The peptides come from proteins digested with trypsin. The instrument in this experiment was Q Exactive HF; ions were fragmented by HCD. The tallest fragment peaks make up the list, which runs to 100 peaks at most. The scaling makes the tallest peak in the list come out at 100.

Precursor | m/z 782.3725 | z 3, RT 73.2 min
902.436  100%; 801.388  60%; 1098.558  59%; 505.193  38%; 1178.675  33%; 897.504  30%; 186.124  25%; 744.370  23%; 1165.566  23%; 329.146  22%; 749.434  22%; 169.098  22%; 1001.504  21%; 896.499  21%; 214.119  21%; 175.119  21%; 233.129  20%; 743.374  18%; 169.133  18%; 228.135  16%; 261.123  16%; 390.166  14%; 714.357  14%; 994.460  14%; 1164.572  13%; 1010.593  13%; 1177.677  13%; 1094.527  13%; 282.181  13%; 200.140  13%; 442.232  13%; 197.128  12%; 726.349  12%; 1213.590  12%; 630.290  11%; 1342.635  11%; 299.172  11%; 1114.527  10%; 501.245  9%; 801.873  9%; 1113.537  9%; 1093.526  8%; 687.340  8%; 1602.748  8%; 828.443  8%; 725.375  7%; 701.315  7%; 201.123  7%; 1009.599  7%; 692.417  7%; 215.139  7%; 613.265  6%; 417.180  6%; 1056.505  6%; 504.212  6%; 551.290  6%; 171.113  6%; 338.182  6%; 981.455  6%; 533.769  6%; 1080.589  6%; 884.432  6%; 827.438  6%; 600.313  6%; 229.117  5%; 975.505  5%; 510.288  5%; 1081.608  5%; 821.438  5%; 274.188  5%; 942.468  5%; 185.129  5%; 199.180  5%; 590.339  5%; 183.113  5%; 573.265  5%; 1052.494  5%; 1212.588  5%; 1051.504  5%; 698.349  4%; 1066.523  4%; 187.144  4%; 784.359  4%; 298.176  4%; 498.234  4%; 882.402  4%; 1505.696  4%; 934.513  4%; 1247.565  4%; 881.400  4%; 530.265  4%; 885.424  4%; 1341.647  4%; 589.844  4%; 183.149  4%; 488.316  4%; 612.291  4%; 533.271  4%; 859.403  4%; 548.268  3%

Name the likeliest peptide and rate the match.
{"NVDLMGLPYEN(+0.98)PVTGGSVYYR": "98%"}

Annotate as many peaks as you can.
y1 175.119 | y2 338.182 | y3 501.245 | y4 600.313 | y5 687.340 | y6 744.370 | y7 801.388 | y8 902.436 | y9 1001.504 | y10 1098.558 | y11 1213.590 | y12 1342.635 | y13 1505.696 | y14 1602.748 | y14++ 801.873 | b2 214.119 | b3 329.146 | b4 442.232 | b5 573.265 | b6 630.290 | b7 743.374 | b11 1247.565 | y7-NH3 784.359 | y8-H2O 884.432 | y8-NH3 885.424 | b6-H2O 612.291 | b6-NH3 613.265 | b7-H2O 725.375 | b7-NH3 726.349 | b10-H2O 1114.527 | a2 186.124 | int PV-CO 169.133 | int GL 171.113 | int VT-H2O 183.113 | int PV 197.128 | int VT 201.123 | int DL 229.117 | int PY-CO 233.129 | int PY 261.123 | int PVT 298.176 | int PYE 390.166 | int DLMG 417.180 | int PYEN(+0.98) 505.193 | int PYEN(+0.98)PV 701.315

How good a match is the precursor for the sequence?
m/z (calc) = 782.3755; error = -3.8 ppm.

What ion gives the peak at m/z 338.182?
At m/z 338.182: y2, corresponding to the last 2 residues (YR), charge 1+.